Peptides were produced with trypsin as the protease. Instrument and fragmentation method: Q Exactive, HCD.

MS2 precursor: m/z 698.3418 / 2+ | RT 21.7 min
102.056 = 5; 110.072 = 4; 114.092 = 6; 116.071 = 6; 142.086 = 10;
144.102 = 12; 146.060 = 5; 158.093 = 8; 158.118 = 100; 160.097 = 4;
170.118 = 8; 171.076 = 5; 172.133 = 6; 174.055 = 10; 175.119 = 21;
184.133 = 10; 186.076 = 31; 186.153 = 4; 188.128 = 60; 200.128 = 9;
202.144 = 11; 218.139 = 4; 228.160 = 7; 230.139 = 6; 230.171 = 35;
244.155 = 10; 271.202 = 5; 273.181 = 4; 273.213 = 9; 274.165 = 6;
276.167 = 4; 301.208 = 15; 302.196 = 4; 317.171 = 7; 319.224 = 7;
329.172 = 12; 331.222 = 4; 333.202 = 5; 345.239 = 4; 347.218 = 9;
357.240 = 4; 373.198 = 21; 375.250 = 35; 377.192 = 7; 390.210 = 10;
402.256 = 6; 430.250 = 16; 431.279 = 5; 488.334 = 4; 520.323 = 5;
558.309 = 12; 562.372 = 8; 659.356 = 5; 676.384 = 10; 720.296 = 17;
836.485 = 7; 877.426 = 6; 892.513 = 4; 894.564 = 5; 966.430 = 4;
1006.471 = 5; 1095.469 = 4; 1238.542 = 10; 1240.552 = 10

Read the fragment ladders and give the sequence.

Precursor at m/z 698.3418 and 2+, hence neutral mass 1394.669 Da.

Here is the y series, read from the C-terminus and starting from water plus a proton (19.018):
y1 175.119: +156.101 = R
y2 276.167: +101.048 = T
y3 390.210: +114.043 = N
y 966.430: +576.220 = residues not identified by this step
y 1095.469: +129.039 = E
Taking the last y ion from MH+ leaves 300.21 = A with the terminal +229.16

b ladder, starting at 1.007 for a proton, read from the N-terminus:
b1 301.208: +300.201 = A with the terminal +229.16
b2 430.250: +129.042 = E
b3 558.309: +128.059 = Q
b4 659.356: +101.047 = T
b 877.426: +218.070 = a gap consistent with A + M(+15.99), or M + S
b 1006.471: +129.045 = E
What is left from the last b ion to MH+ less water: 371.19 = residues not identified by this step

The steps fix (tmt)-AEQT(218.070 Da)ENTR, where a mass stands for residues that they leave open.

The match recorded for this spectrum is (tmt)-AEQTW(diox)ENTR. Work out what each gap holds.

W(diox) weighs 218.069, for the gap of 218.070.
Total: 1394.663 Da calculated, 1394.669 Da from the precursor.

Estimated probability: 90%
Peak identities: 175.119 [y1 +R], 276.167 [y2 +T], 390.210 [y3 +N], 966.430 [y7], 1095.469 [y8 +E], 301.208 [b1 +(tmt)-A], 430.250 [b2 +E], 558.309 [b3 +Q], 659.356 [b4 +T], 877.426 [b5 +W(diox)], 1006.471 [b6 +E], 158.093 [y1-NH3], 720.296 [y5-NH3], 273.213 [a1], 402.256 [a2], 102.056 [immonium E], 230.171 [whole tag]